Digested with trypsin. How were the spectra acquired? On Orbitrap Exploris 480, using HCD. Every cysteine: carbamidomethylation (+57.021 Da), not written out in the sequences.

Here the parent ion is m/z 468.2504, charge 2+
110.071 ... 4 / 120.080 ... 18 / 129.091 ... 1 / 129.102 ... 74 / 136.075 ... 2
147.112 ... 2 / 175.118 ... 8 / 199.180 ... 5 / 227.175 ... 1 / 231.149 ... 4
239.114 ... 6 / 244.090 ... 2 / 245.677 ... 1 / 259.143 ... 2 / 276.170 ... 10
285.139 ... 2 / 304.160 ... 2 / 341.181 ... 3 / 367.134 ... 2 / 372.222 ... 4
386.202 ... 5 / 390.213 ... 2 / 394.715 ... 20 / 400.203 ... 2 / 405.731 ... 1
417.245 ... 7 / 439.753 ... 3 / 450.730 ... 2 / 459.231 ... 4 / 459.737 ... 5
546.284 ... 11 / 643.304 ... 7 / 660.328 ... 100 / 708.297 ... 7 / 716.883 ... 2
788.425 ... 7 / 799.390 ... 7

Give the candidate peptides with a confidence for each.
1. FKNELER (99%)

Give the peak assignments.
y(1)+ at 175.118; y(2)+ at 304.160; y(3)+ at 417.245; y(4)+ at 546.284; y(5)+ at 660.328; y(6)+ at 788.425; y(6)++ at 394.715; b(2)+ at 276.170; b(3)+ at 390.213; y(5)-NH3+ at 643.304; y(6)-NH3++ at 386.202; b(2)-NH3+ at 259.143; p-NH3++ at 459.737; NE internal at 244.090; F immonium at 120.080

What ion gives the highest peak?
The peak at m/z 660.328 is assigned to y(5)+, which represents the last 5 residues (NELER), charge 1+.

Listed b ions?
b2 and b3.

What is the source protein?
Eukaryotic translation initiation factor 2 subunit 3B (EIF2S3B, Q2VIR3), residues 69 to 75; number of other genes with the same peptide: 1.

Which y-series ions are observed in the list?
y1, y2, y3, y4, y5 and y6.